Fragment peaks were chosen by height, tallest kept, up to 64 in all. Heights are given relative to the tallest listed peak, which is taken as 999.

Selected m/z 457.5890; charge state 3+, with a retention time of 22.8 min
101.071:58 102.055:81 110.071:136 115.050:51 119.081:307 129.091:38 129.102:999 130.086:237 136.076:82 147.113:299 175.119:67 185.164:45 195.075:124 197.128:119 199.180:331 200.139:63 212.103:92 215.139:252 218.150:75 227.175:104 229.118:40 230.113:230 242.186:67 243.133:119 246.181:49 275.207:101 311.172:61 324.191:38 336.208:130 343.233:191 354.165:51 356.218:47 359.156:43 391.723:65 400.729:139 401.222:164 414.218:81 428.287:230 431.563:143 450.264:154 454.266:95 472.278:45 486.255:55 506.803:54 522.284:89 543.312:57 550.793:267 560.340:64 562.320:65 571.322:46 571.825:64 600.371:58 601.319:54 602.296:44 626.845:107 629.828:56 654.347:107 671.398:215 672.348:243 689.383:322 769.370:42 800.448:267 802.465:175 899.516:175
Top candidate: TQEIVEAKEPVK, 99%
Chemical formula: C60H103N15O21; Matched intensity: 44%; Bond coverage: 10 of 11; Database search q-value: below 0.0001; Precursor neutral mass: 1369.745 Da; Order taken from the database: T1-Q2
Peak annotations: 101.07 (immonium Q), 102.06 (immonium E), 129.10 (y1-18), 130.09 (y1-17), 147.11 (y1), 212.10 (b2-18), 230.11 (b2), 246.18 (y2), 336.21 (y6(2+)), 343.23 (y3), 359.16 (b3), 391.72 (y7-18(2+)), 400.73 (y7(2+)), 450.26 (y8(2+)), 454.27 (y4-18), 472.28 (y4), 506.80 (y9(2+)), 562.32 (y10-18(2+)), 571.32 (y10(2+)), 571.83 (y10(2+) isotope), 600.37 (y5), 626.85 (y11-17(2+)), 800.45 (y7), 899.52 (y8)

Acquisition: Taxon: Maribacter sp. MAR_2009_72. Sample details: strain: MAR_2009_72 (DSM 29384); material: cells; medium: HaHa_100V with 0.3 g/L casamino acids; treatment: galactose; dose: 2 g/L; time: harvest at OD600 0.25. The protein sample was treated with trypsin for digestion. Spectra were acquired by HCD fragmentation; the instrument was Q Exactive HF.